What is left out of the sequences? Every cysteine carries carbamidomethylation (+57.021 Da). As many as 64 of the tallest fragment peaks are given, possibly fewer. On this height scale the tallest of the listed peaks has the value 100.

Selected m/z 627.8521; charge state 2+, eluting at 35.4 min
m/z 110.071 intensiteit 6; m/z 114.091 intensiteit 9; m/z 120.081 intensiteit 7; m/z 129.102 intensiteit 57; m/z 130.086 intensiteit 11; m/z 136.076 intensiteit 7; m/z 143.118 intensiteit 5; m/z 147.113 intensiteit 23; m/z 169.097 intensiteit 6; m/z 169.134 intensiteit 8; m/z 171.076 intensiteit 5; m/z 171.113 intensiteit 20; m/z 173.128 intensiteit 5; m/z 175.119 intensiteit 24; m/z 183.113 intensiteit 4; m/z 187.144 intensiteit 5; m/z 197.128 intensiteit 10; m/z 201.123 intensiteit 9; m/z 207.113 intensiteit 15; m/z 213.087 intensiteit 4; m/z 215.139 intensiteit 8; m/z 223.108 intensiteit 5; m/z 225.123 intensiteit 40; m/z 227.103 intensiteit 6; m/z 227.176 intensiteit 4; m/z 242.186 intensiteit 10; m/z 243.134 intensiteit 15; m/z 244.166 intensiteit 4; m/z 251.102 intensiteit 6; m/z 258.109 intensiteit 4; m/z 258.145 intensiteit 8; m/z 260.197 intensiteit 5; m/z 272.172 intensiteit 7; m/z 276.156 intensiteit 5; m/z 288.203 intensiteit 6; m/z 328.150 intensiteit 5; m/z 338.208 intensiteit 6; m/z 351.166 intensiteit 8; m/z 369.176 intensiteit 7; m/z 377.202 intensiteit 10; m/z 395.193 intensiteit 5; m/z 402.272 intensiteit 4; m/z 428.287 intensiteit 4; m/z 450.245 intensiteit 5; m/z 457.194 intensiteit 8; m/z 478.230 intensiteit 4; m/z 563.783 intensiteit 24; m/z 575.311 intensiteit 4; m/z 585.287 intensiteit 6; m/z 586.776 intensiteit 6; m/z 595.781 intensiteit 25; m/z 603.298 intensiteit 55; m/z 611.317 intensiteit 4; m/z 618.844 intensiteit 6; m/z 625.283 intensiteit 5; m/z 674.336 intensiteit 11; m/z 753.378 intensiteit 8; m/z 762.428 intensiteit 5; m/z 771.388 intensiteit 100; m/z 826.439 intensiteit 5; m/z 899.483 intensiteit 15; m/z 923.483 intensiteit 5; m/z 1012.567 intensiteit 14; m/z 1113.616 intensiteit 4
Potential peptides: {"(+42.01)-VTIKPAPETEK": "99%"}
Modified residues: acetylation on the N-terminus
Formula: C56H95N13O19
Monoisotopic mass: 1253.6867 Da
Precursor mass error: +2.3 ppm
Explained intensity: 62%
Cleavages seen: 9 of 10
From protein: Complement C3 (C3, P01024)
Position in protein: 1365-1375
Protein's organism: Homo sapiens
Explained peaks: a1 = 114.091, y1-18 = 129.102, y1-17 = 130.086, y1 = 147.113, int(PA) = 169.097, a2 = 215.139, b2-18 = 225.123, int(PE) = 227.103, int(IK) = 242.186, b2 = 243.134, y2-18 = 258.145, y2 = 276.156, int(PET) = 328.150, b3-18 = 338.208, y3 = 377.202, int(PAPE) = 395.193, y8^2 = 450.245, int(PETE) = 457.194, y5-18 = 585.287, y5 = 603.298, prec-18^2 = 618.844, int(PAPETE) = 625.283, y6 = 674.336, y7-18 = 753.378, y7 = 771.388, y8 = 899.483, y9 = 1012.567, y10 = 1113.616

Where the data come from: Sample origin: Homo sapiens. Experimental condition: clinical group: histologically normal; time: adult; material: testis; extract: SDS-PAGE gel protein fractionation; method: gel fractionation, LTQ Orbitrap Elite; fraction: 07. Proteins were digested with trypsin. Fragmented using HCD.